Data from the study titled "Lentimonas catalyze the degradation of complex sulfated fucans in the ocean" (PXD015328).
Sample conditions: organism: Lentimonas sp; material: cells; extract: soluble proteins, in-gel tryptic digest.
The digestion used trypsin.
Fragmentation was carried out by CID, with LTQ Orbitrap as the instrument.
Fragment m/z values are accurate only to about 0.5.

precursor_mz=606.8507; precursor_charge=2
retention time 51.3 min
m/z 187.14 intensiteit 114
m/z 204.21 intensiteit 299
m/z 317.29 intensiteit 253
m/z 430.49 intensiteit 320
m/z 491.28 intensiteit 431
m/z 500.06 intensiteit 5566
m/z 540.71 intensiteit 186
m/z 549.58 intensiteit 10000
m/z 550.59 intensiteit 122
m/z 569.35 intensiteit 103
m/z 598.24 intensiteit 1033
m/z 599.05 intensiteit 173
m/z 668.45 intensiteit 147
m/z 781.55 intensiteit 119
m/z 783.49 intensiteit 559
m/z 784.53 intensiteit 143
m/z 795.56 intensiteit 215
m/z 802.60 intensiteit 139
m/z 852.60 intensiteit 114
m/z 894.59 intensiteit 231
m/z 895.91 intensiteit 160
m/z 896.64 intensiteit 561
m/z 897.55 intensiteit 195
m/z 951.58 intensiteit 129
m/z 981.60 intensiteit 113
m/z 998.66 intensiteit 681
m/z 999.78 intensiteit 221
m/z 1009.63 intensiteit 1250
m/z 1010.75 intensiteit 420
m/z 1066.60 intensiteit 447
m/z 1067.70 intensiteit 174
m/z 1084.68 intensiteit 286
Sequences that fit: {"DVPVRSEILGK": "99%"}
Mods: none
Chemical formula: C53H93N15O17
Monoisotopic mass: 1211.6874 Da
Precursor error: -0.4 ppm
Intensity explained: 88%
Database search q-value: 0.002
Stretches of unproven order: P3-E7
Identified fragments:
m/z 187.14 intensiteit 114 <?>
m/z 204.21 intensiteit 299 <y2>
m/z 317.29 intensiteit 253 <y3>
m/z 430.49 intensiteit 320 <y4>
m/z 491.28 intensiteit 431 <?>
m/z 500.06 intensiteit 5566 <y9++>
m/z 540.71 intensiteit 186 <?>
m/z 549.58 intensiteit 10000 <y10++>
m/z 550.59 intensiteit 122 <?>
m/z 569.35 intensiteit 103 <?>
m/z 598.24 intensiteit 1033 <p-H2O++>
m/z 599.05 intensiteit 173 <?>
m/z 668.45 intensiteit 147 <?>
m/z 781.55 intensiteit 119 <?>
m/z 783.49 intensiteit 559 <b7>
m/z 784.53 intensiteit 143 <?>
m/z 795.56 intensiteit 215 <?>
m/z 802.60 intensiteit 139 <?>
m/z 852.60 intensiteit 114 <?>
m/z 894.59 intensiteit 231 <?>
m/z 895.91 intensiteit 160 <?>
m/z 896.64 intensiteit 561 <b8>
m/z 897.55 intensiteit 195 <b8 iso1>
m/z 951.58 intensiteit 129 <?>
m/z 981.60 intensiteit 113 <?>
m/z 998.66 intensiteit 681 <y9>
m/z 999.78 intensiteit 221 <y9 iso1>
m/z 1009.63 intensiteit 1250 <b9>
m/z 1010.75 intensiteit 420 <b9 iso1>
m/z 1066.60 intensiteit 447 <b10>
m/z 1067.70 intensiteit 174 <b10 iso1>
m/z 1084.68 intensiteit 286 <?>